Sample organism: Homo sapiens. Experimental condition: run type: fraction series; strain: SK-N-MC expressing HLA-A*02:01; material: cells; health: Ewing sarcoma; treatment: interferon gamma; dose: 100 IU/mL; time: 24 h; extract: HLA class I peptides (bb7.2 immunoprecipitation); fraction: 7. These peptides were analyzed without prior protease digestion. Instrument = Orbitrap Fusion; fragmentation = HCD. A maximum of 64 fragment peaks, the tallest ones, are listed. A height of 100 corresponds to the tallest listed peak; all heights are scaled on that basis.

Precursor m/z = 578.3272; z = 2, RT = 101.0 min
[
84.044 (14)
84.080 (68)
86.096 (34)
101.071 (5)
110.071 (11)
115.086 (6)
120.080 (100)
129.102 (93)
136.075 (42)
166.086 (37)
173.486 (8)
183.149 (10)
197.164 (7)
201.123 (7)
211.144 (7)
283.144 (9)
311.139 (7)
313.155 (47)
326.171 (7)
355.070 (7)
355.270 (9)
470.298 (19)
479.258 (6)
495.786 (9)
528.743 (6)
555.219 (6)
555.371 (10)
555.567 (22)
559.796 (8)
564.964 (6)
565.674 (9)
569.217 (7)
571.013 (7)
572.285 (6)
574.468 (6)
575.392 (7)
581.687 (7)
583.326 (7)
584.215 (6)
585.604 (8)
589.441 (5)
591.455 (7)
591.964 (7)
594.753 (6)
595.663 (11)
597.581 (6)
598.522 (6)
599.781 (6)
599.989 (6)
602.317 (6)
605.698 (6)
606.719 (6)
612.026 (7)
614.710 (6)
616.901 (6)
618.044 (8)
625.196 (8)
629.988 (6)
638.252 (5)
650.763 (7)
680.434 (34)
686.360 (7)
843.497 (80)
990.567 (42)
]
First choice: KILDPIYFF (prob. 99%)
Theoretical neutral mass: 1154.6376 Da
Matched intensity: 57%
Bond coverage: 5 of 8
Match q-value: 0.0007
Measured neutral mass: 1154.640 Da
Order taken from the database: K1-L3, P5-I6
Matched peaks:
imm F 120.080
b7 843.497
imm K-NH3 84.080
y2 313.155
imm Y 136.075
b8 990.567
y1 166.086
imm L/I 86.096
b6 680.434
b4 470.298
internal PI-CO 183.149
b3 355.270
b8^2 495.786
internal YF-CO 283.144
internal YF 311.139
internal PI 211.144
y5 686.360
internal LDP 326.171